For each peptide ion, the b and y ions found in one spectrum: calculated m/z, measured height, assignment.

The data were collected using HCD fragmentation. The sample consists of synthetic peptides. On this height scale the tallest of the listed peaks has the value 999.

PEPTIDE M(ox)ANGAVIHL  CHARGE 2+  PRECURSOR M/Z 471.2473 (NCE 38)
132.102	73	y1
219.080	157	b2
269.161	999	y2
333.123	52	b3
382.245	189	y3
390.144	19	b4
461.181	21	b5
481.313	79	y4
552.350	14	y5
560.250	17	b6
673.334	19	b7
723.415	37	y7
794.452	21	y8

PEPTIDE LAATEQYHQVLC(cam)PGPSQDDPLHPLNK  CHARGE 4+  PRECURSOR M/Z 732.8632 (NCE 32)
147.113	55	y1
185.128	709	b2
256.166	111	b3
261.156	185	y2
304.679	25	y5²⁺
357.213	39	b4
374.240	66	y3
409.748	135	y7²⁺
471.293	999	y4
486.256	18	b5
505.591	83	y14³⁺
521.751	84	b9²⁺
558.935	17	y15³⁺
588.804	22	y10²⁺
608.352	149	y5
614.314	25	b6
627.828	34	b11²⁺
632.320	43	y11²⁺
672.339	55	y18³⁺
680.846	263	y12²⁺
709.357	117	y13²⁺
721.436	21	y6
756.369	13	b13²⁺
757.884	871	y14²⁺
777.378	14	b7
815.066	16	y21³⁺
818.488	424	y7
837.899	109	y15²⁺
852.404	23	b23³⁺
891.762	23	y23³⁺
914.437	27	b8
915.441	36	y24³⁺
933.515	112	y8
1042.495	57	b9
1048.542	125	y9
1076.534	31	y19²⁺
1141.564	188	b10
1176.601	52	y10
1254.648	95	b11
1263.633	72	y11
1360.686	98	y12
1414.678	28	b12
1417.707	67	y13
1514.760	108	y14

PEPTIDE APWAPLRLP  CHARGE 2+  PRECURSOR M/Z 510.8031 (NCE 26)
169.097	520	b2
229.155	314	y2
355.176	390	b3
426.214	652	b4
475.285	446	y8²⁺
595.393	999	y5
666.430	560	y6
852.509	661	y7

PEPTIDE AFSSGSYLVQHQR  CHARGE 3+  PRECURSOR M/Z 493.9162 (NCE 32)
175.119	262	y1
219.113	426	b2
220.622	16	y3²⁺
284.651	18	y4²⁺
303.178	238	y2
306.145	26	b3
334.185	74	y5²⁺
390.727	135	y6²⁺
440.236	561	y3
472.259	216	y7²⁺
515.775	163	y8²⁺
544.286	427	y9²⁺
568.295	997	y4
587.802	293	y10²⁺
631.318	735	y11²⁺
667.363	999	y5
704.852	67	y12²⁺
780.448	594	y6
943.511	306	y7
1030.543	112	y8
1087.564	166	y9

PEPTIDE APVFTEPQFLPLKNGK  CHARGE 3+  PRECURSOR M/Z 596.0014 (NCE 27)
147.113	15	y1
169.097	329	b2
204.134	20	y2
268.166	175	b3
318.177	65	y3
328.708	213	y6²⁺
385.250	58	y7²⁺
415.234	70	b4
446.272	52	y4
458.784	22	y8²⁺
516.282	18	b5
522.814	9	y9²⁺
559.356	33	y5
571.340	499	y10²⁺
635.861	76	y11²⁺
645.324	126	b6
656.409	999	y6
686.385	296	y12²⁺
742.377	16	b7
759.919	778	y13²⁺
769.493	110	y7
791.935	6	b14²⁺
809.454	473	y14²⁺
820.446	4	b15²⁺
857.980	55	y15²⁺
870.436	209	b8
916.561	90	y8
1017.504	153	b9
1044.620	8	y9
1130.588	21	b10
1141.673	96	y10
1270.715	6	y11
1371.763	6	y12

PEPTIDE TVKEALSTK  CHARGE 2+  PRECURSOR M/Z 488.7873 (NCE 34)
147.113	220	y1
201.123	160	b2
248.160	96	y2
335.193	157	y3
388.729	428	y7²⁺
438.263	82	y8²⁺
448.277	73	y4
458.261	32	b4
519.314	227	y5
529.298	64	b5
642.382	26	b6
648.356	516	y6
729.414	23	b7
776.451	999	y7
875.520	46	y8

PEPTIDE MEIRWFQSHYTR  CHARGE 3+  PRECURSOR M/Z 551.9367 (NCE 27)
175.119	72	y1
261.090	315	b2
276.167	146	y2
288.648	282	y4²⁺
332.164	227	y5²⁺
374.174	23	b3
396.193	21	y6²⁺
432.215	24	b6²⁺
439.230	596	y3
469.728	48	y7²⁺
496.245	126	b7²⁺
530.276	167	b4
539.761	74	b8²⁺
562.767	80	y8²⁺
576.289	421	y4
608.290	145	b9²⁺
640.818	188	y9²⁺
663.321	667	y5
697.360	999	y10²⁺
716.355	131	b5
761.881	989	y11²⁺
791.379	174	y6
863.423	225	b6
938.448	26	y7
991.482	148	b7
1078.514	165	b8
1124.527	29	y8

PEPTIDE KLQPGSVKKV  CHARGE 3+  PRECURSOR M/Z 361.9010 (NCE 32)
118.086	156	y1
185.626	72	b3²⁺
242.186	223	b2
246.181	848	y2
280.692	86	y5²⁺
357.729	317	y7²⁺
370.245	999	b3
374.276	642	y3
473.345	157	y4
524.319	67	b5
560.377	215	y5
611.351	76	b6
617.398	309	y6
710.420	39	b7
714.451	523	y7

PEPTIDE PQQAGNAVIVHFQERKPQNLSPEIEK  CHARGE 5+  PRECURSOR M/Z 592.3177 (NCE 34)
147.113	647	y1
226.119	640	b2
276.155	255	y2
308.171	120	y5²⁺
354.177	610	b3
389.239	210	y3
425.214	388	b4
482.236	215	b5
518.282	75	y4
577.806	86	y10²⁺
596.279	739	b6
614.995	54	y15³⁺
615.335	669	y5
660.681	999	y16³⁺
667.316	629	b7
693.704	574	y17³⁺
702.367	320	y6
719.904	64	y12²⁺
731.399	782	y18³⁺
760.386	135	b14²⁺
764.422	296	y19³⁺
766.384	196	b8
784.426	108	y13²⁺
788.101	101	y20³⁺
815.451	72	y7
848.455	149	y14²⁺
902.484	158	b16²⁺
921.989	451	y15²⁺
990.518	217	y16²⁺
1154.605	60	y10

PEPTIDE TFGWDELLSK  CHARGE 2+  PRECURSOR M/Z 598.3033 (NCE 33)
147.113	69	y1
234.145	180	y2
249.123	354	b2
306.145	117	b3
347.229	172	y3
445.735	13	y7²⁺
460.313	96	y4
492.224	10	b4
547.779	34	y9²⁺
589.356	96	y5
607.251	7	b5
704.383	238	y6
849.378	3	b7
890.462	139	y7
947.483	999	y8
1094.552	35	y9

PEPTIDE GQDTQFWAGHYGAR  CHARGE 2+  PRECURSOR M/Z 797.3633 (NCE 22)
175.119	68	y1
186.087	101	b2
301.114	86	b3
303.178	356	y3
402.162	270	b4
466.241	412	y4
530.221	122	b5
647.310	855	y11²⁺
660.321	633	y6
677.289	118	b6
704.823	552	y12²⁺
731.358	717	y7
768.853	455	y13²⁺
863.368	223	b7
917.438	999	y8
934.405	230	b8
1064.506	832	y9
1128.486	320	b10
1192.565	328	y10
1291.549	230	b11
1293.612	101	y11
1408.639	124	y12

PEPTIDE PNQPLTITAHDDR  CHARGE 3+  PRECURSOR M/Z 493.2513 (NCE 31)
175.119	309	y1
212.103	857	b2
271.620	309	y4²⁺
290.146	558	y2
307.138	119	y5²⁺
340.162	627	b3
357.662	301	y6²⁺
405.173	214	y3
414.204	133	y7²⁺
437.214	69	b4
464.728	339	y8²⁺
521.270	246	y9²⁺
542.232	489	y4
550.298	115	b5
569.796	999	y10²⁺
594.804	29	b11²⁺
613.269	528	y5
633.826	63	y11²⁺
651.346	163	b6
690.847	112	y12²⁺
714.317	957	y6
764.430	32	b7
827.401	296	y7
928.448	401	y8
1041.532	109	y9
1138.585	223	y10